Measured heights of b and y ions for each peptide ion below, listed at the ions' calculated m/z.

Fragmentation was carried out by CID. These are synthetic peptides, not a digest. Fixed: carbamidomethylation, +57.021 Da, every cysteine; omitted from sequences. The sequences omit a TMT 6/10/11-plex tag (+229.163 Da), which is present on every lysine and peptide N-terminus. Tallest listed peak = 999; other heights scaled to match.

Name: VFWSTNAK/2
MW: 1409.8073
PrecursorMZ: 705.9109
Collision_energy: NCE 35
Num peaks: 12
329.239 490 b1
376.276 270 y1
447.313 180 y2
476.307 539 b2
561.356 170 y3
662.386 629 b3
749.418 869 b4
850.466 80 b5
935.515 589 y6
964.509 140 b6
1035.546 170 b7
1082.583 999 y7

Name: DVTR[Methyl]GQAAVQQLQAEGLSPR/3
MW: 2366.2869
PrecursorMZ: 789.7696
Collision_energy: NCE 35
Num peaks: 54
272.172 50 y2
329.680 20 y6++
345.197 130 b1
358.219 50 b4++
359.204 160 y3
365.198 10 y7++
386.729 20 b5++
444.266 50 b2
450.759 50 b6++
472.288 120 y4
485.769 110 y9++
521.796 310 b8++
529.309 609 y5
545.313 50 b3
571.330 270 b9++
613.828 30 y11++
635.359 519 b10++
658.352 250 y6
663.362 10 y12++
698.881 70 y13++
699.389 999 b11++
715.430 100 b4
729.389 440 y7
734.399 60 y14++
755.931 629 b12++
772.451 280 b5
798.429 30 y15++
819.960 549 b13++
826.939 30 y16++
855.478 160 b14++
857.448 519 y8
900.510 30 b6
911.998 100 y17++
920.000 579 b15++
948.510 300 b16++
962.522 60 y18++
970.532 390 y9
971.547 210 b7
1005.052 190 b17++
1012.056 330 y19++
1042.584 70 b8
1048.568 120 b18++
1097.095 100 b19++
1098.590 290 y10
1141.653 190 b9
1226.649 180 y11
1269.711 70 b10
1325.717 80 y12
1396.754 40 y13
1397.770 30 b11
1467.791 40 y14
1510.854 30 b12
1638.912 10 b13
1652.871 20 y16

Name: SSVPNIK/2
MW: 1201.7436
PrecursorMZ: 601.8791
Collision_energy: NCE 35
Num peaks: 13
317.202 90 b1
350.731 10 y4++
376.276 440 y1
400.266 20 y5++
404.234 240 b2
443.782 80 y6++
489.360 190 y2
503.303 470 b3
700.456 999 y4
714.398 60 b5
799.524 120 y5
827.482 190 b6
886.556 100 y6

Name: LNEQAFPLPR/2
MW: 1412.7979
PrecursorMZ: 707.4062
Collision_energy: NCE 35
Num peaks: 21
272.172 160 y2
315.192 130 y5++
343.254 310 b1
385.256 30 y3
414.740 30 y7++
457.297 220 b2
479.261 20 y8++
482.309 420 y4
536.283 20 y9++
586.340 749 b3
629.377 340 y5
700.414 190 y6
714.398 270 b4
785.435 749 b5
828.473 619 y7
932.504 999 b6
957.515 200 y8
1029.557 80 b7
1071.558 659 y9
1142.641 480 b8
1239.693 290 b9

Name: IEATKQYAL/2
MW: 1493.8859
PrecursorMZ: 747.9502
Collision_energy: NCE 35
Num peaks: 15
343.254 90 b1
472.297 210 b2
494.261 50 y4
501.323 120 b5++
543.334 70 b3
565.353 480 b6++
644.382 50 b4
646.884 779 b7++
682.403 999 b8++
851.519 60 y5
952.567 100 y6
1001.640 30 b5
1023.604 170 y7
1129.698 40 b6
1152.646 240 y8

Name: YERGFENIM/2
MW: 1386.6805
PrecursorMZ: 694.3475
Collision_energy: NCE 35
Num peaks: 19
263.142 36 y2
368.203 24 b4++
377.185 24 y3
393.234 36 b1
441.737 60 b5++
498.234 36 y8++
506.228 337 y4
522.276 108 b2
563.280 999 b7++
619.822 722 b8++
653.296 445 y5
678.377 156 b3
735.399 36 b4
866.419 132 y7
882.467 24 b5
995.461 84 y8
1011.510 60 b6
1125.553 96 b7
1238.637 12 b8